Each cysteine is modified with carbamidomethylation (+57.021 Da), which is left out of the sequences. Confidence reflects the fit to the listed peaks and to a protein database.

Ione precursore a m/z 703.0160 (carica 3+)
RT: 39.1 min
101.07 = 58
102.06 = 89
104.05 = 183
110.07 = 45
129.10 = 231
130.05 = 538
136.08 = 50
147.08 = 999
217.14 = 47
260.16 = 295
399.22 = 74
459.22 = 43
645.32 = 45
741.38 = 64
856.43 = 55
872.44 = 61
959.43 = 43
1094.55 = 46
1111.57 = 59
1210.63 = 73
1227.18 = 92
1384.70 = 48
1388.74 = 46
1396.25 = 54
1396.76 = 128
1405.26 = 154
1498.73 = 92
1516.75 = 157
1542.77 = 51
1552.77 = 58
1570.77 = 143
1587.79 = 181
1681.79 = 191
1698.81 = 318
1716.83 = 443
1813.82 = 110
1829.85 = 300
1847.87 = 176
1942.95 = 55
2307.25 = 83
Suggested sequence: QTKSAELNKEVSSNAEMIQ
Confidence: 0.90
Mass error: -0.1 ppm
Matched intensity: 72%
Cleavages seen: 7 of 18
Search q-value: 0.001
Residues whose order the peaks leave open: Q1-E6, L7-N8, K9-N14
Annotated peaks:
101.07 = 58 <n/a>
102.06 = 89 <immonium E>
104.05 = 183 <immonium M>
110.07 = 45 <n/a>
129.10 = 231 <n/a>
130.05 = 538 <y1-17>
136.08 = 50 <n/a>
147.08 = 999 <y1>
217.14 = 47 <n/a>
260.16 = 295 <y2>
399.22 = 74 <n/a>
459.22 = 43 <n/a>
645.32 = 45 <b6>
741.38 = 64 <b7-17>
856.43 = 55 <n/a>
872.44 = 61 <b8>
959.43 = 43 <n/a>
1094.55 = 46 <n/a>
1111.57 = 59 <b10-18>
1210.63 = 73 <b11-18>
1227.18 = 92 <n/a>
1384.70 = 48 <b13-18>
1388.74 = 46 <n/a>
1396.25 = 54 <n/a>
1396.76 = 128 <n/a>
1405.26 = 154 <n/a>
1498.73 = 92 <b14-18>
1516.75 = 157 <b14>
1542.77 = 51 <n/a>
1552.77 = 58 <n/a>
1570.77 = 143 <b15-17>
1587.79 = 181 <b15>
1681.79 = 191 <n/a>
1698.81 = 318 <b16-18>
1716.83 = 443 <b16>
1813.82 = 110 <n/a>
1829.85 = 300 <b17-18>
1847.87 = 176 <b17>
1942.95 = 55 <b18-18>
2307.25 = 83 <n/a>

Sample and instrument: In terms of species, the sample is from Mus musculus. Enzyme: none (no digestion step). The mass spectrometer used for acquisition was Q Exactive.